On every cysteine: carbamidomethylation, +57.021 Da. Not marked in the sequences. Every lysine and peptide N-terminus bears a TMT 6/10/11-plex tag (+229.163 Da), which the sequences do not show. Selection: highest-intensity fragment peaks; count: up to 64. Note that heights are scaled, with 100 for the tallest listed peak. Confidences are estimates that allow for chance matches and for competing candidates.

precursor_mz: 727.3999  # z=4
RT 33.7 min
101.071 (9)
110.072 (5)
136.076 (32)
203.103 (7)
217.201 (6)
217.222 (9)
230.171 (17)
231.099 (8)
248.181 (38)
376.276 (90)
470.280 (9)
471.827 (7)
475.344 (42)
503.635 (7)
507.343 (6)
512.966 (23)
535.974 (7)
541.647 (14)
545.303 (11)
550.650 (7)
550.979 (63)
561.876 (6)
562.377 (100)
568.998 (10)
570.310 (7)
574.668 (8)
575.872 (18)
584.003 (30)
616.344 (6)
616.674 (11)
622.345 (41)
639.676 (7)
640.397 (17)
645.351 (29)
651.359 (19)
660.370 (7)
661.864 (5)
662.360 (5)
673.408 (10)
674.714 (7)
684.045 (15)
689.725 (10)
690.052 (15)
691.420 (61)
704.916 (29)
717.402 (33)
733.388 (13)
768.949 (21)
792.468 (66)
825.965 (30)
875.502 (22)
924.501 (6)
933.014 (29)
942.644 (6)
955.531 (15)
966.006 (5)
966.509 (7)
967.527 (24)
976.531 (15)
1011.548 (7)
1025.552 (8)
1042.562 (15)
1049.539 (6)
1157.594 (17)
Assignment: KLLEAHEEQNVDSYTESVK
Chance of being right: 0.99
Formula: C119[13C]12H211N28[15N]3O42
Precursor error: +2.2 ppm
Protein match: Alpha-soluble NSF attachment protein (Napa, P54921)
Protein positions: 246-264
Taxon: Rattus norvegicus
Neutral mass: 2905.570 Da
Fragment assignments:
101.071: Imm-Q
110.072: Imm-H
136.076: Imm-Y
203.103: internal-TE-CO
230.171: intact tag
231.099: internal-TE
376.276: y(1)+
470.280: b(8)+++
471.827: b(4)++
475.344: y(2)+
507.343: b(5)++
512.966: b(9)+++
550.979: b(10)+++
562.377: y(3)+
575.872: b(6)++
584.003: b(11)+++
622.345: b(12)+++
640.397: b(7)++
651.359: b(13)+++
673.408: y(4)-H2O+
691.420: y(4)+
704.916: b(8)++
768.949: b(9)++
792.468: y(5)+
825.965: b(10)++
875.502: b(11)++
924.501: b(12)-NH3++
933.014: b(12)++
942.644: b(4)+
955.531: y(6)+
967.527: b(13)-H2O++
976.531: b(13)++
1042.562: y(7)+
1049.539: b(14)-NH3++
1157.594: y(8)+

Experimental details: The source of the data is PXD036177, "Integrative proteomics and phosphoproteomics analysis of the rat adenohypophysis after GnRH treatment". Organism(s): Rattus norvegicus. Conditions of this sample: material: adenohypophysis; multiplexed conditions: negative control and GnRH (gonadorelin) treated. The protease used was trypsin. Acquired on Q Exactive HF with HCD.